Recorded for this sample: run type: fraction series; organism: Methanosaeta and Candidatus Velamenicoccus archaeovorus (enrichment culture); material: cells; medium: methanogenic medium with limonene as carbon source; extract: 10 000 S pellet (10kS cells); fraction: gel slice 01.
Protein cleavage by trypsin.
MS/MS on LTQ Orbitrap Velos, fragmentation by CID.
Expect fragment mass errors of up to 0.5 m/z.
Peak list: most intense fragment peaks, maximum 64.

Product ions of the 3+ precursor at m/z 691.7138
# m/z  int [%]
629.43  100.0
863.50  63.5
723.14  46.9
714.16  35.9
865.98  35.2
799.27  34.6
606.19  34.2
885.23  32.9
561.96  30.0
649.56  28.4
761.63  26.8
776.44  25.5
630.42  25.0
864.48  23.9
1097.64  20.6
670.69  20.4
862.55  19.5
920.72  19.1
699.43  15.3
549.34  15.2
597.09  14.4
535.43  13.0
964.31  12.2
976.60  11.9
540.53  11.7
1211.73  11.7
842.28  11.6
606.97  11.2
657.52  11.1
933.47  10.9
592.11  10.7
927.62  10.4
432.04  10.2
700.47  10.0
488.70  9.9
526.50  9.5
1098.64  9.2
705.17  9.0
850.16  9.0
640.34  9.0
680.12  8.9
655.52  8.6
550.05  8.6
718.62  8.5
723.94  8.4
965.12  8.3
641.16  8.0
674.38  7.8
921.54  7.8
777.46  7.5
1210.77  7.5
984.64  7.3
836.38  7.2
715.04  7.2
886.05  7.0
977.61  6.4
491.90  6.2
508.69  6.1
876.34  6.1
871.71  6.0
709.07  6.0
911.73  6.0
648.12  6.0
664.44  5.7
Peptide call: KDLTQDLLGLLSM(ox)PNIASK
Estimated probability: 99%
Other contenders: -
Modified residues: oxidation on M13 | Error: +0.4 ppm | Backbone bonds with an ion: 8 of 18 | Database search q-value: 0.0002 | Observed mass: 2072.120 Da
Peak annotations: y6 = 629.43, y8 = 863.50, b13 2+ = 723.14, b13-H2O 2+ = 714.16, b11 2+ = 606.19, b16 2+ = 885.23, b12 2+ = 649.56, y7 = 776.44, y8 M+1 = 864.48, b10 = 1097.64, b17 2+ = 920.72, b10 2+ = 549.34, b11-H2O 2+ = 597.09, b18 2+ or y18-H2O 2+ = 964.31, y9 = 976.60, b10-H2O 2+ = 540.53, b8 = 927.62, y9 2+ = 488.70, b10 M+1 = 1098.64, y16-H2O 2+ = 850.16, y7 M+1 = 777.46, b11 = 1210.77, b9 = 984.64, y9 M+1 = 977.61, b17-H2O 2+ = 911.73